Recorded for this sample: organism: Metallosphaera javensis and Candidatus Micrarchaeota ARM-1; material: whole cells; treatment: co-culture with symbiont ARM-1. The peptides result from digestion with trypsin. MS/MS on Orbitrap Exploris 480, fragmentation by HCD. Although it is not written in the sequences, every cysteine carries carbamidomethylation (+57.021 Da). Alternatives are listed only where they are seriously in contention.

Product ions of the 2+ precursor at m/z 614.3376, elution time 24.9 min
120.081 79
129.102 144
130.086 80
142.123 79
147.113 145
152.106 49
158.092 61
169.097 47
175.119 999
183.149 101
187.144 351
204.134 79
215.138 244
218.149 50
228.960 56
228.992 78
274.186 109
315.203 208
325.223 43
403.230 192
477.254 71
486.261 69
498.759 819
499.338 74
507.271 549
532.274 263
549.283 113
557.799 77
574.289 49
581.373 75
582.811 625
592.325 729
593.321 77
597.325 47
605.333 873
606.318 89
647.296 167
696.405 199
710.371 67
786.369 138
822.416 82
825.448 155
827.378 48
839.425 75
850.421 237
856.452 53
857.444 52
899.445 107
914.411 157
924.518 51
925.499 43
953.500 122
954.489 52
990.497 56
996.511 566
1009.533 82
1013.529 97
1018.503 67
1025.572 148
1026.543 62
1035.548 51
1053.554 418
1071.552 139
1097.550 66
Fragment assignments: 175.12 (y1 +R), 403.23 (y3 +VE), 532.27 (y4 +E), 647.30 (y5 +D), 1013.53 (y8 +PIR), 507.27 (y8^2), 557.80 (y9^2 +T), 215.14 (b2 +LT), 581.37 (b5 +PIR), 696.41 (b6 +D), 825.45 (b7 +E), 924.52 (b8 +V), 1053.55 (b9 +E), 158.09 (y1-NH3), 786.37 (y6-NH3), 899.45 (y7-NH3), 996.51 (y8-NH3), 498.76 (y8-NH3^2), 1097.55 (y9-NH3), 549.28 (y9-NH3^2), 1035.55 (b9-H2O), 187.14 (a2), 605.33 (p-H2O^2)
Likeliest peptide: LTPIRDEVER (confidence 0.99)
Elemental formula: C52H90N16O18
Calculated mass: 1226.6619 Da
Error: -1.0 ppm
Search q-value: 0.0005
Observed mass: 1226.661 Da
Order not fixed by the main ion series: P3-R5